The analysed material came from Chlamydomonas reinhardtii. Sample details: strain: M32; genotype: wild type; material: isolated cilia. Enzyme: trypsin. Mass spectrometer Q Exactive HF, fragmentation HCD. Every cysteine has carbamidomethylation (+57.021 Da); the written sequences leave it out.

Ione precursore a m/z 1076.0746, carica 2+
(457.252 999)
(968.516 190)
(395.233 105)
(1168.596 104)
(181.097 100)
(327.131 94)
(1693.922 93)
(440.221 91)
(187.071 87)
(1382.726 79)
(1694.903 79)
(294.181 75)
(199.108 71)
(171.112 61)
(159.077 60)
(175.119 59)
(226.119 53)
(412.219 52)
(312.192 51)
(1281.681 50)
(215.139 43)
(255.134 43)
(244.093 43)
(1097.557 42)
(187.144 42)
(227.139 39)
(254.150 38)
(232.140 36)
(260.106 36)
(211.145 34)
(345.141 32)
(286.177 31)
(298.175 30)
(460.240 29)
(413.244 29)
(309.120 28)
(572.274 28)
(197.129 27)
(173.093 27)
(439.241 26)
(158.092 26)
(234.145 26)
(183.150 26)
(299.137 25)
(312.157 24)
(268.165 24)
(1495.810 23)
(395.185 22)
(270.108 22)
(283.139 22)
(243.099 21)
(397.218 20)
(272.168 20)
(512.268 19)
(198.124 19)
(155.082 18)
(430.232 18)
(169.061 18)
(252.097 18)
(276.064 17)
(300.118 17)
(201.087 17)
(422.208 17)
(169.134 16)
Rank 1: GEGTLPTLTIAEPTVVDPQGR (confidence 0.99)
Calculated monoisotopic mass: 2150.1219 Da
Matched intensity: 77%
Bond coverage: 14 of 20
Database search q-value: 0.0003
Protein match: Uncharacterized protein (CHLRE_01g025400v5, A0A2K3E6E5)
Residues: 3335-3355
Organism: Chlamydomonas reinhardtii
Observed mass: 2150.135 Da
Order taken from the database: G1-E2, P6-T7, P13-V16, P18-Q19
Peak annotations:
| m/z | ion |
|---|---|
| 175.119 | y_1 |
| 232.140 | y_2 |
| 457.252 | y_4 |
| 572.274 | y_5 |
| 968.516 | y_9 |
| 1097.557 | y_10 |
| 1168.596 | y_11 |
| 1281.681 | y_12 |
| 1382.726 | y_13 |
| 1495.810 | y_14 |
| 1693.922 | y_16 |
| 187.071 | b_2 |
| 244.093 | b_3 |
| 345.141 | b_4 |
| 158.092 | y_1-NH3 |
| 439.241 | y_4-H2O |
| 169.061 | b_2-H2O |
| 327.131 | b_4-H2O |
| 159.077 | a_2 |
| 171.112 | PT-CO internal |
| 173.093 | AE-CO internal |
| 181.097 | PT-H2O internal |
| 183.150 | LP-CO internal |
| 187.144 | TL-CO internal |
| 197.129 | TL-H2O internal |
| 198.124 | PQ-CO internal |
| 199.108 | PT internal |
| 201.087 | AE internal |
| 211.145 | LP internal |
| 215.139 | TL internal |
| 226.119 | PQ internal |
| 268.165 | TIA-H2O internal |
| 283.139 | PQG internal |
| 286.177 | TIA internal |
| 294.181 | TLP-H2O internal |
| 298.175 | PTV internal |
| 312.157 | VDP internal |
| 312.192 | TLP internal |
| 512.268 | PTVVD internal |